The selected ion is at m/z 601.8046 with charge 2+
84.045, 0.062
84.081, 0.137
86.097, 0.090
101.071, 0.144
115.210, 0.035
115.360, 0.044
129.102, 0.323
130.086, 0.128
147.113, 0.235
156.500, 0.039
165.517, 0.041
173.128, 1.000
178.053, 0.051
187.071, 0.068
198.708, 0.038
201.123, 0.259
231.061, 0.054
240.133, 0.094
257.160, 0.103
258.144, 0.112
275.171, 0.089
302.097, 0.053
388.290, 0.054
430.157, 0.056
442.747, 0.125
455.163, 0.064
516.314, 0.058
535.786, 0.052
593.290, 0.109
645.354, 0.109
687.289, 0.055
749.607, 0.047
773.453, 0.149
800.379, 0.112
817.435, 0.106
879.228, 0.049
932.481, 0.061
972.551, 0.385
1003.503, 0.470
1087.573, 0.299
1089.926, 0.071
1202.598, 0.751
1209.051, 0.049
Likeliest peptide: DN(deam)AQKELQQK (confidence 0.99)
Modifications: deamidation on N2
Bond coverage: 9 of 9
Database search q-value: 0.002
Order not fixed by the main ion series: none
Explained peaks: 147.113 -> y1, 275.171 -> y2, 516.314 -> y4, 645.354 -> y5, 773.453 -> y6, 972.551 -> y8, 1087.573 -> y9, 231.061 -> b2, 302.097 -> b3, 430.157 -> b4, 687.289 -> b6, 800.379 -> b7, 129.102 -> y1-H2O, 130.086 -> y1-NH3, 257.160 -> y2-H2O, 258.144 -> y2-NH3, 442.747 -> y7-NH3++, 593.290 -> precursor-NH3++, 1202.598 -> precursor, 84.045 -> imm. E-H2O, 84.081 -> imm. K-NH3, 86.097 -> imm. L/I, 101.071 -> imm. Q

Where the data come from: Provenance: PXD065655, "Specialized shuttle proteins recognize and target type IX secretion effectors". Sample from Flavobacterium johnsoniae. Experimental condition: strain: CJ1827 (streptomycin-resistant derivative of ATCC 17061); material: cell lysate; medium: Casitone Yeast Extract (CYE); extract: anti-GFP co-immunoprecipitation after DSSO cross-linking. The peptides come from proteins digested with trypsin. Source instrument: Q Exactive Plus. Charge deconvolution was applied to those fragments whose charge was readable.